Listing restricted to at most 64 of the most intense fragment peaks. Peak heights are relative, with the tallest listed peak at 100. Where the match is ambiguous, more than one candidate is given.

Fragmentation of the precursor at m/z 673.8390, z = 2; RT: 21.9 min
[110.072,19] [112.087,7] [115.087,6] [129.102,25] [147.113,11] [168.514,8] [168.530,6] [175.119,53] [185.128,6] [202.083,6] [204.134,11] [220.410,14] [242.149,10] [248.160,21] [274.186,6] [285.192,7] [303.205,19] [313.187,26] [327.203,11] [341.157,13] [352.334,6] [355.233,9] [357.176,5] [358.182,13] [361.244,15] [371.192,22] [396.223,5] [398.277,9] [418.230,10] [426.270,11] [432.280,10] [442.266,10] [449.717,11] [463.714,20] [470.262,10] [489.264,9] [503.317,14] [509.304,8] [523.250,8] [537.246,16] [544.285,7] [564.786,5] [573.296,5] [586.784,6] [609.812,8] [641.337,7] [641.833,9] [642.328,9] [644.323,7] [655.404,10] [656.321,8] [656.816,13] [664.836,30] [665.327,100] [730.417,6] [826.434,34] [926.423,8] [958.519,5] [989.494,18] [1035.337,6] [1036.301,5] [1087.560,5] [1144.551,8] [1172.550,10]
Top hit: NSRYPNGHFVR (confident, 99%)
PTMs: none; Share of listed intensity explained: 44%; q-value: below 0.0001
Ions assigned:
H immonium 110.07
R-NH3 immonium 112.09
y1+ 175.12
b2+ 202.08
y2+ 274.19
b3-NH3+ 341.16
b3+ 358.18
b8++ 463.71
b9++ 537.25
y9-NH3++ 564.79
y9++ 573.30
b10++ 586.78
precursor-H2O++ 664.84
precursor-NH3++ 665.33
y7+ 826.43
b8+ 926.42
y8+ 989.49
b10+ 1172.55

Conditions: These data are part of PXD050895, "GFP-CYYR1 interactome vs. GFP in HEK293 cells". Taxonomy: Homo sapiens. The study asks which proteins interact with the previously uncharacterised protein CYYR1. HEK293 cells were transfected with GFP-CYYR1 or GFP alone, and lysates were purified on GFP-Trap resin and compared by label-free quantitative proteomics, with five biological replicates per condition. Protease: trypsin. The peptide ions were fragmented by HCD; the mass spectrometer was Q Exactive HF-X.